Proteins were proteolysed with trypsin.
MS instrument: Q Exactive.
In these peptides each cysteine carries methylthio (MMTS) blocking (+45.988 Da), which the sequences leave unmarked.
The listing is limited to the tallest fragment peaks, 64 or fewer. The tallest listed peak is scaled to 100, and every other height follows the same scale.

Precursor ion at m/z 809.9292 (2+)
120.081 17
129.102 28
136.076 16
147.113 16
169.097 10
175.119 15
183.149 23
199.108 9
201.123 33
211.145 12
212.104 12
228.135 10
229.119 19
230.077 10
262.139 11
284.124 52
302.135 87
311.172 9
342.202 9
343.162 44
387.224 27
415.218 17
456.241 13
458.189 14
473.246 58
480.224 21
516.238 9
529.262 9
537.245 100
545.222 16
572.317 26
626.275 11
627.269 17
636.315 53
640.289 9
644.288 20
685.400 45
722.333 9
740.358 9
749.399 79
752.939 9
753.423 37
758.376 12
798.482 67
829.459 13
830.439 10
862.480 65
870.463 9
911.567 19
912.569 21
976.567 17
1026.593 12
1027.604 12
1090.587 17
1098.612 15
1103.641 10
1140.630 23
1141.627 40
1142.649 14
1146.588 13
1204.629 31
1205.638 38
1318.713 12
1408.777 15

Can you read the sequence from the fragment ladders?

Neutral precursor mass: 1617.844 Da, from m/z 809.9292 at charge 2+.

The y ions, taken from the C-terminus, build up from water plus a proton (19.018):
y1 175.119: +156.101 = R
y? 480.224: +305.105 = possibly C(+45.99) + R (order not shown)
y? 537.245: +57.021 = G
y? 636.315: +99.070 = V
y? 749.399: +113.084 = L/I
y? 862.480: +113.081 = L/I
y? 1090.587: +228.107 = possibly D + L/I, or E + V, or M + P (order not shown)
y? 1204.629: +114.042 = N
Remaining mass between the last y ion and MH+: 414.22 = residues not identified by this step

b series, N-terminal end first, starting from the mass of a proton (1.007):
b? 302.135: +301.128 = residues not identified by this step
b? 415.218: +113.083 = L/I
b? 529.262: +114.044 = N
b? 644.288: +115.026 = D
b? 870.463: +226.175 = possibly L/I + L/I

Between the cleavages of b 644.288 and y 862.480, by the precursor mass: 113.09 = L/I

So far the sequence reads <gap 301.128>LNDLLLVG<gap 305.105>R, with masses in place of the unread parts. Mass does not tell L from I, so L stands for either.

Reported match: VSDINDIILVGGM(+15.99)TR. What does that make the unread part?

The gap of 301.128 is VSD, calculated 301.127.
The gap of 305.105 is GM(+15.99)T, calculated 305.105.
Total: 1617.840 Da calculated, 1617.844 Da from the precursor.

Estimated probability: 99%
Ions assigned: 169.097 b2-H2O | 175.119 y1 | 201.123 int. DI-CO | 228.135 int. IN | 229.119 int. DI | 230.077 int. ND | 284.124 b3-H2O | 302.135 b3 | 342.202 int. DII | 343.162 int. DIN | 387.224 a4 | 415.218 b4 | 458.189 int. DIND | 473.246 y5-CH4SO | 480.224 y4 | 529.262 b5 | 537.245 y5 | 572.317 y6-CH4SO | 626.275 b6-H2O | 627.269 b6-NH3 | 636.315 y6 | 644.288 b6 | 685.400 y7-CH4SO | 749.399 y7 | 798.482 y8-CH4SO | 862.480 y8 | 870.463 b8 | 911.567 y9-CH4SO | 912.569 y9-CH4SO+i | 1026.593 y10-CH4SO | 1027.604 y10-CH4SO+i | 1090.587 y10 | 1140.630 y11-CH4SO | 1204.629 y11 | 1205.638 y11+i